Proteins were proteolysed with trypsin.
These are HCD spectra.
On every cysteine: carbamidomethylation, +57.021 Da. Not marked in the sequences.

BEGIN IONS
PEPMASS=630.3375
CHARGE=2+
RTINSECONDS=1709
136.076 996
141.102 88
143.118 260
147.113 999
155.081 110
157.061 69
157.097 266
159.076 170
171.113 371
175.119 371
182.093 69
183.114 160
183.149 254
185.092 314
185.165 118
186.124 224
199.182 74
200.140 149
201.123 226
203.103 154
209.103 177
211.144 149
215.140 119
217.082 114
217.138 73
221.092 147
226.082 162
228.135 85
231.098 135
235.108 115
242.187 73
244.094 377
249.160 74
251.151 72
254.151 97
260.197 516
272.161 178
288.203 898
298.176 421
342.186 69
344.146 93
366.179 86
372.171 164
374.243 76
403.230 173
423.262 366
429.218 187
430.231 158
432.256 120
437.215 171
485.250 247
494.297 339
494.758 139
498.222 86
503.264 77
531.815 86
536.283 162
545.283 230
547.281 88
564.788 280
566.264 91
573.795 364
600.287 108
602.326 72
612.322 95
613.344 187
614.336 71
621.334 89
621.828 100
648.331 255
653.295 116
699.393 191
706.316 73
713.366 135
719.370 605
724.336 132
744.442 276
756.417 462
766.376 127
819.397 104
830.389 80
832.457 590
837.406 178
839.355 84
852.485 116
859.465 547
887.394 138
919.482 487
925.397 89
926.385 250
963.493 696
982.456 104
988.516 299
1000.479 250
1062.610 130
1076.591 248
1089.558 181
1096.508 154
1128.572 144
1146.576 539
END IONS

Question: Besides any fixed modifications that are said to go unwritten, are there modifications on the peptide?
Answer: No.

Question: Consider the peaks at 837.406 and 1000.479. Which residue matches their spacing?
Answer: The spacing of 163.073 matches tyrosine (Y), whose residue mass is 163.063.

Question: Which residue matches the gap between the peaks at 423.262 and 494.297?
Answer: The observed gap, 71.035, agrees with the residue mass of alanine (A), 71.037.

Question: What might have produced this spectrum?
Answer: LGTEDLHAYLK
ID confidence: very high
Alternative assignments: n/a

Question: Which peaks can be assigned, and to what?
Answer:
y1: 147.113
Y immonium: 136.076
y7: 859.465
y10: 1146.576
y2: 260.197
b2: 171.113
y3: 423.262
y10++: 573.795
y4: 494.297
y8: 988.516
y10-H2O++: 564.788
y6: 744.442
a2: 143.118
b9: 1000.479
int LHAY: 485.250
y9++: 545.283
y9: 1089.558
b3: 272.161
b8: 837.406
int DLHA: 437.215
y9-H2O++: 536.283
y7++: 430.231
y10-H2O: 1128.572
y8++: 494.758
b7: 766.376
b9-H2O: 982.456
b8-H2O: 819.397
precursor-NH3++: 621.828
b3-H2O: 254.151
precursor-H2O++: 621.334
b5-H2O: 498.222
int DLH: 366.179
y2-H2O: 242.187
y5-NH3: 614.336